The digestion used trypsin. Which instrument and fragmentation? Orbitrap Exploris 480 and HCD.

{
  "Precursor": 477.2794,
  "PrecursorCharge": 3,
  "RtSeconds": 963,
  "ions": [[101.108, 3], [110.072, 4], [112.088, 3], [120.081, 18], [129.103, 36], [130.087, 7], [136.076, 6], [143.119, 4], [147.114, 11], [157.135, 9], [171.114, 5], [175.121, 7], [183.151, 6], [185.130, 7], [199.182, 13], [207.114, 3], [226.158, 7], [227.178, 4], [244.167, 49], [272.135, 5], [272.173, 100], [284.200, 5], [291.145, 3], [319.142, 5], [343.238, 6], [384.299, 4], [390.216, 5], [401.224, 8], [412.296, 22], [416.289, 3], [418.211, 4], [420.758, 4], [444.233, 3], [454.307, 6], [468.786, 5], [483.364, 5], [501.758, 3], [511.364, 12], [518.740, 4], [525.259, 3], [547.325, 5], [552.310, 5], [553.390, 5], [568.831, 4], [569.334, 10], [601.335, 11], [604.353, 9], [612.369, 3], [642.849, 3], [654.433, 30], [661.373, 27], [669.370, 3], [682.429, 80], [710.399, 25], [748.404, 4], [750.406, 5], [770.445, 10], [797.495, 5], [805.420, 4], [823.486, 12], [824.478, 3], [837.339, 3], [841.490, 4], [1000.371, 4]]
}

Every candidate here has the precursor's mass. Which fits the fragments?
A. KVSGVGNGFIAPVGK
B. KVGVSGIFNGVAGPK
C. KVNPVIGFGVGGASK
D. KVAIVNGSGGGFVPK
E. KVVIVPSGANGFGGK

D = KVAIVNGSGGGFVPK. How many b and y ions match? 1 for A, 2 for B, 1 for C, 11 for D and 1 for E.

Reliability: near certain
Peak annotations: 101.108 is a1 | 120.081 is F immonium | 129.103 is y1-H2O | 130.087 is y1-NH3 | 147.114 is y1 | 226.158 is y2-H2O | 244.167 is y2 | 284.200 is VAI internal | 319.142 is GGGF internal | 343.238 is y3 | 384.299 is a4 | 401.224 is GFVP internal | 412.296 is b4 | 511.364 is b5 | 547.325 is y5 | 604.353 is y6 | 642.849 is y14-NH3++ | 654.433 is a7 | 661.373 is y7 | 682.429 is b7 | 748.404 is y8 | 805.420 is y9